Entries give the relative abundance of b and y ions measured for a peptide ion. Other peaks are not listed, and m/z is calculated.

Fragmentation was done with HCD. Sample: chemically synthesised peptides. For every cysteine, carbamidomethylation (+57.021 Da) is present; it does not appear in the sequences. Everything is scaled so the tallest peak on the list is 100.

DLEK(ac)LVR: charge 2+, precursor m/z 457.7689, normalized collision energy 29
175.119 21 y1+
229.118 24 b2+
274.187 22 y2+
279.192 2 y4++
343.713 4 y5++
358.161 4 b3+
387.271 27 y3+
400.255 5 y6++
528.266 3 b4+
557.377 49 y4+
641.350 2 b5+
686.420 100 y5+

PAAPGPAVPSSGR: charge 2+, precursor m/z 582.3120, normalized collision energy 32
169.097 51 b2+
240.134 47 b3+
337.187 3 b4+
385.711 23 y8++
394.208 3 b5+
406.204 1 y4+
414.222 4 y9++
462.749 59 y10++
498.267 24 y11++
503.257 69 y5+
562.298 1 b7+
602.326 11 y6+
661.367 3 b8+
673.363 5 y7+
770.416 23 y8+
827.437 28 y9+
924.490 100 y10+
995.527 11 y11+
1066.564 7 y12+

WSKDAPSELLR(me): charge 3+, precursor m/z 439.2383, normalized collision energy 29
189.135 70 y1+
208.155 3 y3++
274.119 4 b2+
294.642 4 b5++
302.219 59 y2+
343.169 11 b6++
364.719 29 y6++
415.303 94 y3+
521.798 10 y9++
544.345 58 y4+
565.314 21 y10++
588.278 23 b5+
631.377 100 y5+
728.430 48 y6+
799.467 17 y7+
914.494 36 y8+

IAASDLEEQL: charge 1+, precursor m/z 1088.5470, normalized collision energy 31
185.128 32 b2+
256.166 22 b3+
260.160 17 y2+
343.198 11 b4+
389.203 9 y3+
458.225 100 b5+
571.309 34 b6+
700.351 31 b7+
829.394 18 b8+
957.452 8 b9+

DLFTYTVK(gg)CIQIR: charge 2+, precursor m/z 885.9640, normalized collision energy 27
175.119 15 y1+
229.118 28 b2+
288.203 17 y2+
376.187 34 b3+
416.262 27 y3+
477.234 43 b4+
529.346 11 y4+
566.319 10 y8++
647.850 16 y9++
689.376 57 y5+
698.374 22 y10++
741.345 17 b6+
771.909 34 y11++
931.514 91 y6+
1030.583 56 y7+
1131.630 100 y8+
1294.694 51 y9+
1395.741 48 y10+

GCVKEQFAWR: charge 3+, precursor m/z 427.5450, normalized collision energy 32
175.119 36 y1+
216.621 3 y3++
218.059 43 b2+
290.156 2 y4++
317.128 8 b3+
361.198 63 y2+
432.235 100 y3+
445.223 3 b4+
482.754 46 y7++
532.288 15 y8++
574.265 10 b5+
579.304 55 y4+
702.324 13 b6+
707.362 35 y5+
836.405 82 y6+
849.392 2 b7+
964.500 6 y7+

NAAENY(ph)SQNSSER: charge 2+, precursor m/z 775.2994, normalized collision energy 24
175.119 8 y1+
186.087 35 b2+
257.124 31 b3+
304.162 5 y2+
386.167 28 b4+
391.194 15 y3+
478.226 20 y4+
500.210 7 b5+
582.719 9 y9++
592.269 22 y5+
647.241 17 y10++
682.759 100 y11++
718.278 18 y12++
720.327 14 y6+
743.240 25 b6+
807.359 61 y7+
830.272 5 b7+
958.330 5 b8+
1050.389 23 y8+
1072.373 6 b9+
1159.405 4 b10+
1164.432 54 y9+
1293.474 31 y10+
1364.511 17 y11+
1375.480 3 b12+

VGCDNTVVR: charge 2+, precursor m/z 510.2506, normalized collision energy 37
157.097 13 b2+
175.119 30 y1+
274.187 17 y2+
317.128 5 b3+
373.256 16 y3+
432.206 3 y7++
474.303 19 y4+
588.346 51 y5+
647.245 1 b6+
703.373 57 y6+
845.382 1 b8+
863.404 28 y7+
920.425 100 y8+

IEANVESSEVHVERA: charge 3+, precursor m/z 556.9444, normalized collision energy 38
243.134 100 b2+
246.156 22 y2+
306.167 25 y5++
314.171 11 b3+
355.701 13 y6++
375.199 36 y3+
420.222 5 y7++
428.214 5 b4+
463.738 14 y8++
474.267 51 y4+
507.254 36 y9++
571.775 27 y10++
611.326 92 y5+
621.310 16 y11++
678.331 6 y12++
710.394 43 y6+
713.850 5 y13++
839.437 22 y7+
926.469 42 y8+
1013.501 84 y9+
1142.544 66 y10+
1241.612 11 y11+

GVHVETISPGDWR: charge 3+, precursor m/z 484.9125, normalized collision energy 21
157.097 2 b2+
294.156 2 b3+
312.161 2 b6++
315.653 100 y5++
359.169 44 y6++
361.198 15 y2+
368.703 4 b7++
393.224 2 b4+
412.219 19 b8++
460.745 1 b9++
476.225 3 y3+
522.267 4 b5+
533.247 14 y4+
623.315 21 b6+
630.299 74 y5+
717.331 23 y6+
736.399 17 b7+
823.431 18 b8+